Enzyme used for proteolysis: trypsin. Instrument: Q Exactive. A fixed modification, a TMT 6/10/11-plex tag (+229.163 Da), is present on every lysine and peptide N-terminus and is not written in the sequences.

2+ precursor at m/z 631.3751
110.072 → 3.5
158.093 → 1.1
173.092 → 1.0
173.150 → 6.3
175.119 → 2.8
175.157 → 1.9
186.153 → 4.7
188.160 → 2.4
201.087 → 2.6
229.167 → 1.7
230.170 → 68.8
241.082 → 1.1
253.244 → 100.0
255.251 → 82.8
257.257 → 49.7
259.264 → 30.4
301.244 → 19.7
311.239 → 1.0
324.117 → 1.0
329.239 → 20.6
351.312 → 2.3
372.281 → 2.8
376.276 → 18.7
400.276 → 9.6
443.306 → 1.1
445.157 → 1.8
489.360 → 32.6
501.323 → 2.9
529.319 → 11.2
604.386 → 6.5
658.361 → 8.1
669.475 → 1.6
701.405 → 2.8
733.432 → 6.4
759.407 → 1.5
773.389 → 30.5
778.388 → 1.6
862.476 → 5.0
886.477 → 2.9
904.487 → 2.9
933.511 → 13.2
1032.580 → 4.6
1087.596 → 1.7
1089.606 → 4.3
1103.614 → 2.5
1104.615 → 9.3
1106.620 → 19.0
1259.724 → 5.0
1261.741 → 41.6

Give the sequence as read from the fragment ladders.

At charge 2+, a precursor m/z of 631.3751 gives a neutral mass of 1260.736 Da.

y ladder as read from the C-terminus, with water plus a proton (19.018) as the base:
y1 376.276: +357.258 = K(+229.16)
y2 489.360: +113.084 = L/I
y3 604.386: +115.026 = D
y4 733.432: +129.046 = E
y5 862.476: +129.044 = E
y6 933.511: +71.035 = A
Remainder from the last y ion to MH+: 328.23 = V with the terminal +229.16

The b ladder begins at 1.007 (a proton) and is read from the N-terminus:
b1 329.239: +328.232 = V with the terminal +229.16
b2 400.276: +71.037 = A
b3 529.319: +129.043 = E
b4 658.361: +129.042 = E
b5 773.389: +115.028 = D
b6 886.477: +113.088 = L/I
From the last b ion to the whole peptide (MH+, less water): 357.26 = K(+229.16)

The matching sequence is VAEEDLK, which has a calculated mass of 1260.733 Da. These steps cannot tell L from I.

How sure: 99%
Peak annotations:
| m/z | ion |
|---|---|
| 230.170 | cleaved tag |
| 1261.741 | prec |
| 489.360 | y2 |
| 773.389 | b5 |
| 329.239 | b1 |
| 301.244 | a1 |
| 376.276 | y1 |
| 933.511 | y6 |
| 529.319 | b3 |
| 400.276 | b2 |
| 658.361 | b4 |
| 604.386 | y3 |
| 733.432 | y4 |
| 862.476 | y5 |
| 886.477 | b6 |
| 501.323 | a3 |
| 372.281 | a2 |
| 445.157 | int(AEED) |